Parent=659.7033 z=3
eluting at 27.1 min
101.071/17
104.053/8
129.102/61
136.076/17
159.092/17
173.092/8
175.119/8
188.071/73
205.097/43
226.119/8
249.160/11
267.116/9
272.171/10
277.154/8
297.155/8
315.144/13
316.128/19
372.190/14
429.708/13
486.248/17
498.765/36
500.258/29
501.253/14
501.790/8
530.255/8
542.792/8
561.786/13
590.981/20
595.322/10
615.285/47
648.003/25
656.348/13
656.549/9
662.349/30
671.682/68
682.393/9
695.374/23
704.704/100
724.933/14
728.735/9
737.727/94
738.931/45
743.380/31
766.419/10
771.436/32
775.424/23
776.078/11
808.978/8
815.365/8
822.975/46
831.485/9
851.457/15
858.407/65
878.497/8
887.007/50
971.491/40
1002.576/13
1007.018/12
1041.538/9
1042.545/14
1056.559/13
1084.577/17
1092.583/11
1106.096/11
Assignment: LKKADSGAPPLRELPAQW
Certainty: 0.90
Not ruled out: none in contention
Modified residues: none
Formula: C90H145N25O25
Precursor error: +1.9 ppm
Backbone bonds with an ion: 6 of 17
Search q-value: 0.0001
Taxon: Akkermansia muciniphila
Stretches of unproven order: L1-A8, P9-R12, P15-A16
Ion assignments:
ion	m/z
y1	205.097
y4	501.253
y6	743.380
b8	771.436
b13++	682.393
b14++	738.931
b16++	822.975
b17++	887.007
y2-H2O	315.144
y2-NH3	316.128
y9-NH3	1092.583
y10-NH3++	595.322
b9-NH3	851.457
b17-NH3++	878.497
internal GAP	226.119
internal PAQ	297.155
imm(Q)	101.071
imm(W)	159.092

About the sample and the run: Sample: Akkermansia muciniphila ATCC BAA-835. Sample conditions: strain: MucT (ATCC BAA-835); material: cells; medium: basal medium; treatment: vehicle control; time: 12 h. Cleavage enzyme: trypsin. The instrument in this experiment was Orbitrap Exploris 480; ions were fragmented by HCD.